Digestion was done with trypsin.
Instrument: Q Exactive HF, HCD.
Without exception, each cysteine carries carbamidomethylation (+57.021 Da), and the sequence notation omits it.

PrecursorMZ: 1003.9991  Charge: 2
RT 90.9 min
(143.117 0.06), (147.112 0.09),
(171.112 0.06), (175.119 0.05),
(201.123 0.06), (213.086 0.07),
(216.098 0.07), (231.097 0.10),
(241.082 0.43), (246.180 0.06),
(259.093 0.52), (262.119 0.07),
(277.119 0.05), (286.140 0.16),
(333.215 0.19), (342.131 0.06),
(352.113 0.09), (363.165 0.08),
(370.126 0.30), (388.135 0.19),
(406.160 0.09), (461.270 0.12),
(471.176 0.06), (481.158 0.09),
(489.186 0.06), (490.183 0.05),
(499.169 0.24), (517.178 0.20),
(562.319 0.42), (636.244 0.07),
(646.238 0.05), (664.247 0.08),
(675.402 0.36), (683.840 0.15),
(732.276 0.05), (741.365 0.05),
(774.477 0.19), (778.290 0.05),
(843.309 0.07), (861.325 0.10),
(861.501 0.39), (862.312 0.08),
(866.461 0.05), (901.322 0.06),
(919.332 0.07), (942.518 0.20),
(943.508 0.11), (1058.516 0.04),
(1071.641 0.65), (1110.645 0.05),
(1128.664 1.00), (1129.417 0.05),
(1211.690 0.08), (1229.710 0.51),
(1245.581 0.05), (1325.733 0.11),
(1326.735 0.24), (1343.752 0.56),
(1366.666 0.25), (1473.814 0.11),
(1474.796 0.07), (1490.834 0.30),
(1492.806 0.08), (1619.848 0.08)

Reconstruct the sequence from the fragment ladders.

Given a precursor m/z of 1003.9991 and a charge of 2+, the neutral mass equals 2005.984 Da.

y series | from C-terminus | start H2O + H+ (19.018):
y1 147.112: +128.094 = K
y2 246.180: +99.068 = V
y3 333.215: +87.035 = S
y4 461.270: +128.055 = Q
y5 562.319: +101.049 = T
y6 675.402: +113.083 = L/I
y7 774.477: +99.075 = V
y8 861.501: +87.024 = S
y10 1071.641: +210.140 = possibly L/I + P (order not shown)
y11 1128.664: +57.023 = G
y12 1229.710: +101.046 = T
y13 1343.752: +114.042 = N
y14 1490.834: +147.082 = F
Going from the last y ion to the whole peptide (MH+): 516.16 = a gap, not read here

b ladder from the N-terminus, baseline proton = 1.007:
b2 259.093: +258.086 = possibly E + E
b3 388.135: +129.042 = E
b4 517.178: +129.043 = E
b5 664.247: +147.069 = F
b6 778.290: +114.043 = N

Together the steps give [gap 258.086]EEFNTG[gap 210.140]SVLTQSVK, with each open stretch written as its mass. Leu and Ile weigh the same, so both are written L.

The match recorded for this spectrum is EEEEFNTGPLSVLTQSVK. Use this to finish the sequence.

258.086 = EE (calculated 258.085)
210.140 = PL (calculated 210.137)
Whole peptide: calculated 2005.984 Da, measured 2005.984.

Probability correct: 0.99
Fragment annotation: y11 at 1128.664, y10 at 1071.641, y13 at 1343.752, b2 at 259.093, y12 at 1229.710, b2-H2O at 241.082, y5 at 562.319, y8 at 861.501, y6 at 675.402, y14 at 1490.834, b3-H2O at 370.126, b4-H2O at 499.169, y13-NH3 at 1326.735, b4 at 517.178, y7 at 774.477, y3 at 333.215, b3 at 388.135, y4 at 461.270, y13-H2O at 1325.733, b7-H2O at 861.325, a2 at 231.097, int(EEF) at 406.160, y1 at 147.112, b7-NH3 at 862.312, b5 at 664.247, y12-H2O at 1211.690, int(FNT) at 363.165, b8-NH3 at 919.332, int(NT) at 216.098, int(FN) at 262.119, y2 at 246.180, int(LS) at 201.123, a4 at 489.186, y11-H2O at 1110.645, int(EF) at 277.119, b6 at 778.290, b5-H2O at 646.238